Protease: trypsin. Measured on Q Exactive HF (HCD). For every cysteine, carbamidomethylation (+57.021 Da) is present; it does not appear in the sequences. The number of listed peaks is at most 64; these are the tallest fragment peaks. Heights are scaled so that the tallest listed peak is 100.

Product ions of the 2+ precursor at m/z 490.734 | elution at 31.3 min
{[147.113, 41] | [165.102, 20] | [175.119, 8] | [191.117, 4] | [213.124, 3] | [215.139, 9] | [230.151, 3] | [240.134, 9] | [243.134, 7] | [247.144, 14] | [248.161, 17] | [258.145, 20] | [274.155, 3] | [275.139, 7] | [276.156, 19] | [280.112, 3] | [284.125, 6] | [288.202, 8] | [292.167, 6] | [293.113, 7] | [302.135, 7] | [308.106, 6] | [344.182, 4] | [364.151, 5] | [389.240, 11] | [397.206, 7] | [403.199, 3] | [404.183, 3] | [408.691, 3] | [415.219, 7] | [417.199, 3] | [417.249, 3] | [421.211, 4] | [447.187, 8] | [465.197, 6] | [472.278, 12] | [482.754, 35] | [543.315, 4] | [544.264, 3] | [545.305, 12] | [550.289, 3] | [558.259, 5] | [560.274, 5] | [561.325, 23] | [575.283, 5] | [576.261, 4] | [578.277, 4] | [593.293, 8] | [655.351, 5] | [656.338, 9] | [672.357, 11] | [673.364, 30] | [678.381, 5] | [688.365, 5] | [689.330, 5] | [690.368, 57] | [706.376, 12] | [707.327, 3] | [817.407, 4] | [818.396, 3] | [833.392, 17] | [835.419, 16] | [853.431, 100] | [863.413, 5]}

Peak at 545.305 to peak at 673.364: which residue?
The residue matching the gap of 128.059 is glutamine (Q), residue mass 128.059.

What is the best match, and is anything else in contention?
FCQQELR
Chance of being right: 0.99

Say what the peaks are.
175.119: y1 +R
288.202: y2 +L
417.249: y3 +E
545.305: y4 +Q
673.364: y5 +Q
833.392: y6 +C
417.199: y6^2
308.106: b2 +FC
655.351: y5-H2O
656.338: y5-NH3
408.691: y6-NH3^2
280.112: a2
Likely also present: KYEATLEK/2 at m/z 491.27, with y1 147.113, y2 276.156, b2 292.167, y3 389.240, b3 421.211, y5 561.325, b5 593.293, y6 690.368, b6 706.376, b7 835.419, y7 853.431